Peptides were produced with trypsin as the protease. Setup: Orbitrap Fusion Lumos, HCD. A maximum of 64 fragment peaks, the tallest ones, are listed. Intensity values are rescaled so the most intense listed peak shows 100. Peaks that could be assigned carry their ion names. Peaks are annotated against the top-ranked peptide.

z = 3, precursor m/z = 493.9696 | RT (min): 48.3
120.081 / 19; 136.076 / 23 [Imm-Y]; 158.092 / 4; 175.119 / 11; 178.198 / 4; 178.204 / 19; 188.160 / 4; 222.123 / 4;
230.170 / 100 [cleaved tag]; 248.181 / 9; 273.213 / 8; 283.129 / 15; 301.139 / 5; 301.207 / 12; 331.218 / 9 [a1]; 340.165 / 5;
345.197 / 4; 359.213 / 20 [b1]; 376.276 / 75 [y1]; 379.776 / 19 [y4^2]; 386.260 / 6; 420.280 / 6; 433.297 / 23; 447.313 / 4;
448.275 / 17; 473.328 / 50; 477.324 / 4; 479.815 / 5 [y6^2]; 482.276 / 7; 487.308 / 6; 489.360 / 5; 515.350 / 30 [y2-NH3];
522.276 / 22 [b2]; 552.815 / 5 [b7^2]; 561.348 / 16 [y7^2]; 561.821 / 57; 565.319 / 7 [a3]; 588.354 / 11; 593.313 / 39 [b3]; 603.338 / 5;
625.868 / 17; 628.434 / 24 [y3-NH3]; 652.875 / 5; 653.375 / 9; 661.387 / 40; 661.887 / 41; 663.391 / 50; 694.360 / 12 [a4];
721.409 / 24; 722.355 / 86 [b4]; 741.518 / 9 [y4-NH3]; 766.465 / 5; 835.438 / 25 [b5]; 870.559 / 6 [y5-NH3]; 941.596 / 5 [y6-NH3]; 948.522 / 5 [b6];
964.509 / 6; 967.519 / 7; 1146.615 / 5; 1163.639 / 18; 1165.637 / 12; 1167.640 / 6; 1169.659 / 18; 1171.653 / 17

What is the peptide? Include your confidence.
{"[TMT6plex]-EYAEIIRK[TMT6plex]": 0.99}

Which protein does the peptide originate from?
Ubiquitin-conjugating enzyme E2 R2 (Ube2r2, Q6ZWZ2), residues 160 to 167.